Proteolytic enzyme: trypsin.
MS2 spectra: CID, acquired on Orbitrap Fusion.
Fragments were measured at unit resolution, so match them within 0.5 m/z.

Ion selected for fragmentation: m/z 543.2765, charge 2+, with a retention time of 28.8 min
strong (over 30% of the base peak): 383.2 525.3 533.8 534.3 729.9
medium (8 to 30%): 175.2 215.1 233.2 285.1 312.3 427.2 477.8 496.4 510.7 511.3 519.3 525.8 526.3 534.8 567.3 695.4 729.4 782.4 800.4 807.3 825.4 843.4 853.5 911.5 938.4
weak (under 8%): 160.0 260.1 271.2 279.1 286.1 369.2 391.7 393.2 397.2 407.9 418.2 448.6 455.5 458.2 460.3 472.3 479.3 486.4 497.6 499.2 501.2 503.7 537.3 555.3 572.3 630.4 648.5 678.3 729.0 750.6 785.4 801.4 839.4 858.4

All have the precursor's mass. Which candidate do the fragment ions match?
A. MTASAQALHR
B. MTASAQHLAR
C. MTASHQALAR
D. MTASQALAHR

Final answer: D, MTASQALAHR.

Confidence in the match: 99%
Assigned peaks:
175.2 → y1
312.3 → y2
383.2 → y3
496.4 → y4
567.3 → y5
695.4 → y6
782.4 → y7
391.7 → y7 2+
853.5 → y8
427.2 → y8 2+
477.8 → y9 2+
233.2 → b2
519.3 → b5
911.5 → b9
479.3 → y4-NH3
215.1 → b2-H2O
501.2 → b5-H2O
572.3 → b6-H2O
533.8 → parent-H2O 2+